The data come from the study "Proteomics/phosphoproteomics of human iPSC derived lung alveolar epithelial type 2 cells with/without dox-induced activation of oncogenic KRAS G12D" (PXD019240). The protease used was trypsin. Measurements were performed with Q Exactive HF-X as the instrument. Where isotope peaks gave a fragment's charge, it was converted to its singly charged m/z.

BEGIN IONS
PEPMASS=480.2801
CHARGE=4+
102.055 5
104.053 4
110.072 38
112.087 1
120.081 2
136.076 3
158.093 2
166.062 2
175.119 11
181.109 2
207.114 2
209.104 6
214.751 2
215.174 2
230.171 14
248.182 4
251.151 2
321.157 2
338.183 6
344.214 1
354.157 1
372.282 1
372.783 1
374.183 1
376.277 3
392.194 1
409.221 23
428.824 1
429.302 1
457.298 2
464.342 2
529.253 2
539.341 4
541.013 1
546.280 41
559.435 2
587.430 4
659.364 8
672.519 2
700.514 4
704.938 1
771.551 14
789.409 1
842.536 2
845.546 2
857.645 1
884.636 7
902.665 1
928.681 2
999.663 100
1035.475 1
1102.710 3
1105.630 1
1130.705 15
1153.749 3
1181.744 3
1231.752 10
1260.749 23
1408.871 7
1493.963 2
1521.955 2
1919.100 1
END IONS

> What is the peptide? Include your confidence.
[TMT6plex]-K[TMT6plex]LALDMEIHAYR
How sure: 0.99

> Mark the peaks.
ion	m/z
imm E	102.06
imm M	104.05
imm H	110.07
imm R-NH3	112.09
imm Y	136.08
y1-NH3	158.09
y1	175.12
int HA-CO	181.11
int HA	209.10
tag ion	230.17
int IH	251.15
y2-NH3	321.16
y2	338.18
y3-NH3	392.19
y3	409.22
y4-NH3	529.25
y4	546.28
a1	559.44
b1	587.43
y5	659.36
a2	672.52
b2	700.51
b3	771.55
b4	884.64
b5	999.66
a6	1102.71
b6	1130.71

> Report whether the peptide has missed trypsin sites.
1, located after K1.

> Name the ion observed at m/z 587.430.
The identity of the m/z 587.430 peak is b1: the first residue (K), charge 1+.

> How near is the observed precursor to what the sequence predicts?
Referenced to the computed m/z of 480.2801, the error is +0.1 ppm.

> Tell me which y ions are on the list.
y1, y2, y3, y4 and y5.